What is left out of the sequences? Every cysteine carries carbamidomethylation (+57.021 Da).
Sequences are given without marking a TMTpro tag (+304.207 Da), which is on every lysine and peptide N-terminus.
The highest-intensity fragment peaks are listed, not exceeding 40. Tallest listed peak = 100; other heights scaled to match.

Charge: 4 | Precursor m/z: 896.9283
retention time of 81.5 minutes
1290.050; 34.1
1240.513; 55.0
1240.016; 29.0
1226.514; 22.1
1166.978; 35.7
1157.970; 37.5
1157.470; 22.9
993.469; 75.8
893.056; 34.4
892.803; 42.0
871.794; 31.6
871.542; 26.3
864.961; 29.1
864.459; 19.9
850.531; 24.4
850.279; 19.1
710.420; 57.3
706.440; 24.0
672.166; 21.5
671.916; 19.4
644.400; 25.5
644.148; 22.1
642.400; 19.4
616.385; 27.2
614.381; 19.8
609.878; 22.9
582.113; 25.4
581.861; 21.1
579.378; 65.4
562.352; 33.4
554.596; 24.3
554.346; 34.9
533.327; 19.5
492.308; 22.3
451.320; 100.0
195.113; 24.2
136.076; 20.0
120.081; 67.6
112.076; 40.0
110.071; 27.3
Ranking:
- LDETDDPDDYGDRESGCSFVLALMQK (confidence 60%)
Neutral mass: 3583.684 Da
Peak assignments: 120.081: Imm-F, 136.076: Imm-Y, 451.320: y1, 533.327: b2, 562.352: y2-NH3, 579.378: y2, 710.420: y3, 993.469: b6, 1157.470: b18-H2O++, 1157.970: b18-NH3++, 1240.016: b19++, 1240.513: b19++ isotope

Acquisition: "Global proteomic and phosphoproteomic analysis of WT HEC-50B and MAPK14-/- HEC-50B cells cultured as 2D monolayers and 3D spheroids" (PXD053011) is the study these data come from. Sample from Homo sapiens. Digest: trypsin. Run on Orbitrap Exploris 480, fragmented with HCD.